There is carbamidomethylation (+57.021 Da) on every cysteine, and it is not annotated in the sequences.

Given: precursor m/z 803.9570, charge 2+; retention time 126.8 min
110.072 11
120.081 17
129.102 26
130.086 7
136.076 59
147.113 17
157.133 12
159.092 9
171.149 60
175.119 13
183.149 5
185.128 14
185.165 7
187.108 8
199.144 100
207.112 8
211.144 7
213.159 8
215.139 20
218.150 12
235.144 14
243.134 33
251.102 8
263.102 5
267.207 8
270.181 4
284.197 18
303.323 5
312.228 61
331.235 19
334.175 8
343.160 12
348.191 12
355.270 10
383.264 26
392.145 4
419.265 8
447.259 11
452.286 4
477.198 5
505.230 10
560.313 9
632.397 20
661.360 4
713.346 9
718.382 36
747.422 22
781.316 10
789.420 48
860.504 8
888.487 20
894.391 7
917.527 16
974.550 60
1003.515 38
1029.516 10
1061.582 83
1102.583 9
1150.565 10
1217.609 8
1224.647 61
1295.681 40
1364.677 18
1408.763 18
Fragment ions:
* 147.113 = y1+ +K
* 218.150 = y2+ +A
* 331.235 = y3+ +I
* 632.397 = y6+ +TSI
* 747.422 = y7+ +D
* 917.527 = y9+ +GL
* 974.550 = y10+ +G
* 1061.582 = y11+ +S
* 1224.647 = y12+ +Y
* 1295.681 = y13+ +A
* 1408.763 = y14+ +L
* 199.144 = b2+ +VV
* 312.228 = b3+ +L
* 383.264 = b4+ +A
* 129.102 = y1-H2O+
* 130.086 = y1-NH3+
* 171.149 = a2+
* 355.270 = a4+
* 157.133 = int(LA-CO)
* 185.128 = int(LA)
* 185.165 = int(VL-CO)
* 213.159 = int(VL)
* 251.102 = int(YS)
* 284.197 = int(VLA)
* 343.160 = int(GGLD)
* 348.191 = int(LAY)
* 447.259 = int(VLAY)
* 136.076 = imm Y
Call: VVLAYSGGLDTSIIAK
Certainty: near certain
PTMs: none
Molecular formula: C73H123N17O23
Theoretical neutral mass: 1605.8978 Da
Precursor mass error: +1.0 ppm
Bond coverage: 11 of 15
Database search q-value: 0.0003
Residues whose order the peaks leave open: G8-L9, T11-I13

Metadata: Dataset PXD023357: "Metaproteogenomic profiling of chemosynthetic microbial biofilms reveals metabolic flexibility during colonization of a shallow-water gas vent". Conditions of this sample: organism: microbial mat metagenome (Epsilon- and Gammaproteobacteria); material: filamentous microbial biofilm; setting: shallow-water marine gas vent, about 3 m depth; extract: total protein, Laemmli buffer and urea, in-gel trypsin digest; method: label-free nanoLC-MS/MS, C18, Q Exactive HF, data-dependent acquisition. Protein digestion was performed with trypsin.